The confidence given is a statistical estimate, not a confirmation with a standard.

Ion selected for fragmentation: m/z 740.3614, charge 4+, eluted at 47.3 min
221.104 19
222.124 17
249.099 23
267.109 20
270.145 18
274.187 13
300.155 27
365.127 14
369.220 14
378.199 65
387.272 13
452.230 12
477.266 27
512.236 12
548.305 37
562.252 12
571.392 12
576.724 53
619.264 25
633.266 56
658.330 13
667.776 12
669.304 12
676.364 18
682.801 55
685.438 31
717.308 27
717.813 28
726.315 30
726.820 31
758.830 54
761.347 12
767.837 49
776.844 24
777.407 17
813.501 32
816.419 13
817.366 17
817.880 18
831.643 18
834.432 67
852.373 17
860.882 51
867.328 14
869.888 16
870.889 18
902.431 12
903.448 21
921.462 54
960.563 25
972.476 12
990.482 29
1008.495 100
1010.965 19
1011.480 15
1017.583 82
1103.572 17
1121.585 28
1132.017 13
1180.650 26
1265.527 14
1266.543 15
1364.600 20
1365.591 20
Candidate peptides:
  [Carbamidomethyl]-FC[Carbamidomethyl]KYEHDDIVSTVSVLSSGTQAVSGSK [favoured]
  FC[Carbamidomethyl]KYEH[Carbamidomethyl]DDIVSTVSVLSSGTQAVSGSK [outside chance]
  FC[Carbamidomethyl]K[Carbamidomethyl]YEHDDIVSTVSVLSSGTQAVSGSK [outside chance]
Measured neutral mass: 2957.416 Da
Marked peaks (first sequence):
  378.199 y4
  477.266 y5
  548.305 y6
  676.364 y7
  777.407 y8
  834.432 y9
  921.462 y10
  1008.495 y11
  1121.585 y12
  365.127 b2
  576.724 b8++
  1265.527 b9
  633.266 b9++
  1364.600 b10
  682.801 b10++
  726.315 b11++
  776.844 b12++
  869.888 b14++
  816.419 y9-H2O
  903.448 y10-H2O
  452.230 y10-H2O++
  990.482 y11-H2O
  1103.572 y12-H2O
  717.308 b11-H2O++
  767.837 b12-H2O++
  817.366 b13-H2O++
  860.882 b14-H2O++
  1010.965 b17-NH3++
  249.099 int(EH-H2O)
  267.109 int(EH)
  717.813 b11-H2O++ M+1
  726.820 b11++ M+1

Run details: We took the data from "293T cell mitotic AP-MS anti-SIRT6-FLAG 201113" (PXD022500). Species of origin: Homo sapiens. Sample conditions: strain: HEK293T; material: cells; treatment: paclitaxel (mitotic arrest); time: mitosis; medium: DMEM with 10% fetal bovine serum; extract: anti-FLAG immunoprecipitation, in-gel digest. For digestion, trypsin was used. Fragmentation by HCD; spectra measured on Q Exactive HF.